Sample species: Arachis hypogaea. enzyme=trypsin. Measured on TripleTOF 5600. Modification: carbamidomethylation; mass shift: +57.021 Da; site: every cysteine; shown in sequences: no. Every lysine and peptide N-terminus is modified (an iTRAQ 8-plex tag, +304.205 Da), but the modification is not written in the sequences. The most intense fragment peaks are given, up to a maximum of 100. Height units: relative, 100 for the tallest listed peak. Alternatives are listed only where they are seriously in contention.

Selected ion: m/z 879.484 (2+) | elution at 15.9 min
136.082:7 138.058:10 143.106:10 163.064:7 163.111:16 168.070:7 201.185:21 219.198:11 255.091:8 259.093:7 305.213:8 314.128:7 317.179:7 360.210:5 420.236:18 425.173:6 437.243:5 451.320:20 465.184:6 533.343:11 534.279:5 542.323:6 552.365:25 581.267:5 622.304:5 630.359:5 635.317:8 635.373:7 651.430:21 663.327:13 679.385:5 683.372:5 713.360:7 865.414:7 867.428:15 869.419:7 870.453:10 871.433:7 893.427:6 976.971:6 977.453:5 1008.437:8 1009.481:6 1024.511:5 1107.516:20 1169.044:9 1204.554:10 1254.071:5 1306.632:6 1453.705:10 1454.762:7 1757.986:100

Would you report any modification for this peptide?
No modifications to list.

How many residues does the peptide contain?
A total of 10 residues.

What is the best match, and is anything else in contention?
#1 DNEMVDVVTK 99%

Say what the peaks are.
305.213 -> whole tag | 420.236 -> b1 | 451.320 -> y1 | 534.279 -> b2 | 552.365 -> y2 | 635.317 -> a3 | 651.430 -> y3 | 663.327 -> b3 | 893.427 -> b5 | 1008.437 -> b6 | 1107.516 -> b7

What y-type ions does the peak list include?
y1, y2 and y3.

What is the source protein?
Inosine-5'-monophosphate dehydrogenase (Ahy_B06g085595, A0A444YV35), residues 202 to 211 (not unique: other genes encoding it, 1).

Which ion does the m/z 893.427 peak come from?
The peak at m/z 893.427 comes from b5, that is, the first 5 residues (DNEMV), charge 1+.

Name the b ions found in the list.
b1, b2, b3, b5, b6 and b7.